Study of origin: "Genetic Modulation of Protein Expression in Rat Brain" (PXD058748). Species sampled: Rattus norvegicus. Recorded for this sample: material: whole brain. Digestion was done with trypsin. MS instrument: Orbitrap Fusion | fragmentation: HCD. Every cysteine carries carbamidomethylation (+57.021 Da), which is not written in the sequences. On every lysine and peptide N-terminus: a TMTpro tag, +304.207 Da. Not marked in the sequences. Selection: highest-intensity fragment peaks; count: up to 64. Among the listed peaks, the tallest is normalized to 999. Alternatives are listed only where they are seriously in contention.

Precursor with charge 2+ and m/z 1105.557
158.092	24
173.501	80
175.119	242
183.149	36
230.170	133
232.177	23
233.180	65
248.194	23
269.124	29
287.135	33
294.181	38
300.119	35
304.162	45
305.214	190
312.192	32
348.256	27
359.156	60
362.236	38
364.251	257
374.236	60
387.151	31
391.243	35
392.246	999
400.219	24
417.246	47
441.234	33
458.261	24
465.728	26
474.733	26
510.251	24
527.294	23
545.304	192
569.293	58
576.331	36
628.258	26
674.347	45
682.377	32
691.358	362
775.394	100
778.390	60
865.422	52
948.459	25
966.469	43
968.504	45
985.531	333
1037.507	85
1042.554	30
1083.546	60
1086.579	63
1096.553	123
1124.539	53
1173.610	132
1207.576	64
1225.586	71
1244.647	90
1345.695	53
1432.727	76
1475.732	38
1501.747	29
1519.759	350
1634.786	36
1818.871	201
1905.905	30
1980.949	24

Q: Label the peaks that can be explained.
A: 158.092 (y1-NH3), 175.119 (y1), 287.135 (y2-NH3), 294.181 (internal-TPI-H2O), 300.119 (internal-PSD), 304.162 (y2), 305.214 (intact tag), 312.192 (internal-TPI), 359.156 (internal-TEQ), 364.251 (a1), 387.151 (internal-PSDS), 392.246 (b1), 400.219 (y3-NH3), 417.246 (y3), 441.234 (internal-PITE), 527.294 (y4-H2O), 545.304 (y4), 569.293 (internal-PITEQ), 576.331 (b3), 674.347 (y5), 682.377 (internal-PITEQI), 691.358 (b4), 775.394 (y6), 778.390 (b5), 865.422 (b6), 948.459 (b7-H2O), 966.469 (b7), 968.504 (y8-NH3), 985.531 (y8), 1037.507 (b8), 1086.579 (y9), 1096.553 (prec-H2O^2), 1124.539 (b9), 1173.610 (y10), 1207.576 (b10-H2O), 1225.586 (b10), 1244.647 (y11), 1345.695 (y12), 1432.727 (y13), 1501.747 (y14-H2O), 1519.759 (y14), 1634.786 (y15), 1818.871 (y17)

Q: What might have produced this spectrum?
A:
1. SPSDSSTASTPITEQIER - 99%

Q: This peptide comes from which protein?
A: Drebrin (Dbn1, Q07266), residues 383 to 400.

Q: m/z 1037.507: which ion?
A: Ion b8 is the peak at m/z 1037.507: the first 8 residues (SPSDSSTA), charge 1+.

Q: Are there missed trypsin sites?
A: The peptide contains none.